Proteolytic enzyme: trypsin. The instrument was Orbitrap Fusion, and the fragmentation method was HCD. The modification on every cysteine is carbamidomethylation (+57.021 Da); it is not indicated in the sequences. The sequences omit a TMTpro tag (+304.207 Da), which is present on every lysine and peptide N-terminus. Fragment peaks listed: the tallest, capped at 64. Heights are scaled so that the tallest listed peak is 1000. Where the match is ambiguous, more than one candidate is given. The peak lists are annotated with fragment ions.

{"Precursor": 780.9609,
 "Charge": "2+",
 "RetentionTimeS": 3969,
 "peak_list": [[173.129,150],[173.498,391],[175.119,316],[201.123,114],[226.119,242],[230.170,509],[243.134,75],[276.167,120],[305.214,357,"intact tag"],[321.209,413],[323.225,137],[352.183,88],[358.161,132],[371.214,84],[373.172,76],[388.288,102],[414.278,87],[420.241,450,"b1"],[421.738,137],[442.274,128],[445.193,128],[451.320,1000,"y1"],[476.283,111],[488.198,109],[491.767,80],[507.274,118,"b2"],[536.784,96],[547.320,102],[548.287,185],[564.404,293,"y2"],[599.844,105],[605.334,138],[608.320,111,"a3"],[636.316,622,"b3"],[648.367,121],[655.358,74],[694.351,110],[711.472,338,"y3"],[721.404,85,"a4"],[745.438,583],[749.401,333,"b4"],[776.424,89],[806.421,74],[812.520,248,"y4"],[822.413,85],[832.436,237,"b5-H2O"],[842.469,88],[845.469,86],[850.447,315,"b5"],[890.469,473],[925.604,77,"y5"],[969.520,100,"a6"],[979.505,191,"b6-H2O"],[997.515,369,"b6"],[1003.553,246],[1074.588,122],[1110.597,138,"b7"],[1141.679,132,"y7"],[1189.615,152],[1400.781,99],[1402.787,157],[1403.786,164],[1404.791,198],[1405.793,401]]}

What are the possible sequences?
DSEITFIK
Assignment confidence: very strong, 99%

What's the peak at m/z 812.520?
The m/z 812.520 peak is y4, meaning the last 4 residues (TFIK), charge 1+.

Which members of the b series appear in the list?
b1, b2, b3, b4, b5, b6 and b7.

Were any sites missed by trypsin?
The peptide contains none.